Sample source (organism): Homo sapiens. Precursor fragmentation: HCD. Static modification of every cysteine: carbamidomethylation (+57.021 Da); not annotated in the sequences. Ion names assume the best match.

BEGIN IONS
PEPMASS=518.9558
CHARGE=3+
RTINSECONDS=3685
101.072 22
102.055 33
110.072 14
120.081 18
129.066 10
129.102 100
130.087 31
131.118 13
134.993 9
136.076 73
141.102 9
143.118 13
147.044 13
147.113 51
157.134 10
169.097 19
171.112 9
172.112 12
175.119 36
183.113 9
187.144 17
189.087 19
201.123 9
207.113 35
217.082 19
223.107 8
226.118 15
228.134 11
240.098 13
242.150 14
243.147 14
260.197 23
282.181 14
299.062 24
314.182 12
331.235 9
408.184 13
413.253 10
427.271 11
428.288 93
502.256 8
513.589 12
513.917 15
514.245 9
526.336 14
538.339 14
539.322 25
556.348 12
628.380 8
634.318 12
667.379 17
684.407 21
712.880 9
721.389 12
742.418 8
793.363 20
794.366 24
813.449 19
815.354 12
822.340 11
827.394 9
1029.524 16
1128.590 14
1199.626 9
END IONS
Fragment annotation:
147.11,y1+
260.20,y2+
331.24,y3+
428.29,y4+
556.35,y5+
684.41,y6+
813.45,y7+
1029.52,y9+
1128.59,y10+
1199.63,y11+
721.39,y13++
228.13,b2+
427.27,b4+
526.34,b5+
742.42,b7+
129.10,y1-H2O+
130.09,y1-NH3+
539.32,y5-NH3+
667.38,y6-NH3+
712.88,y13-NH3++
282.18,PAL internal
314.18,NKA internal
413.25,NKAV internal
101.07,Imm-Q
102.06,Imm-E
Interpretation: INKAVSEEQQPALK (99%)
Calculated mass: 1553.8413 Da; Precursor error: +2.7 ppm; Matched intensity: 49%; From protein: ATP-binding cassette sub-family F member 1 (ABCF1, Q8NE71); Residues: 161-174; Precursor neutral mass: 1553.846 Da; Stretches of unproven order: S6-E7